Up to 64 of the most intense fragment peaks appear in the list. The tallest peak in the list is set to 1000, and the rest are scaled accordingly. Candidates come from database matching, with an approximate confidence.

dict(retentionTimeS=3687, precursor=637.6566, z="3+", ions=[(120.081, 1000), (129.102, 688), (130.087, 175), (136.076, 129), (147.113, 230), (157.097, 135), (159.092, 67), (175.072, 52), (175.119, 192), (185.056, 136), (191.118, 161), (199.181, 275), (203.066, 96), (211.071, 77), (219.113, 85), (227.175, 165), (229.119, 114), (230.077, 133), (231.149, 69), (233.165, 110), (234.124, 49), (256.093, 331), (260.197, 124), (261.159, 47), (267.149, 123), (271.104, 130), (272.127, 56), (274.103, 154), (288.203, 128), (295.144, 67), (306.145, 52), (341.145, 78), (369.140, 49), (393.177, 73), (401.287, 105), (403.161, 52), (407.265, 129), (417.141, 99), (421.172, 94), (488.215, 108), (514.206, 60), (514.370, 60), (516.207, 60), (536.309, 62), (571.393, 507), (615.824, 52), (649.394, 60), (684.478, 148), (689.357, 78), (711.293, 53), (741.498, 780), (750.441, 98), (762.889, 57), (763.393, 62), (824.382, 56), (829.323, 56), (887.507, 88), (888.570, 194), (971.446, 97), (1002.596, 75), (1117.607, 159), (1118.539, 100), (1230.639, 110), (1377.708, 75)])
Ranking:
1) IN[+0.9840]SAFFLDDHTLEFLK: 98%
Elemental formula: C90H131N19O27
Matched intensity: 41%
Cleavages seen: 11 of 15
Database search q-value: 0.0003
From protein: Collectrin (Cltrn, Q9ESG4)
Protein positions: 112-127
Organism: Mus musculus
Neutral mass: 1909.948 Da
Order not shown by the fragments: I1-N2, S3-A4, L7-D9
Identified fragments: 120.081 = immonium F, 129.102 = y1-H2O, 130.087 = y1-NH3, 147.113 = y1, 229.119 = b2, 256.093 = int N[+0.9840]SA-H2O, 260.197 = y2, 274.103 = int N[+0.9840]SA, 306.145 = int SAF, 407.265 = y3, 421.172 = int N[+0.9840]SAF, 536.309 = y4, 615.824 = y10(2+), 649.394 = y5, 689.357 = y11(2+), 750.441 = y6, 762.889 = y12(2+), 763.393 = y12(2+) M+1, 887.507 = y7, 1230.639 = y10, 1377.708 = y11

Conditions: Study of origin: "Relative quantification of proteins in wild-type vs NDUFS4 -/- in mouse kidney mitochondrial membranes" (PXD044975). This sample is of Mus musculus origin. Experimental condition: material: kidney mitochondrial membranes; genotype: Ndufs4 knockout (-/-); health: Leigh syndrome model; time: age 4-5 weeks. Proteins were digested with trypsin. How were the spectra acquired? On Q Exactive HF, using HCD.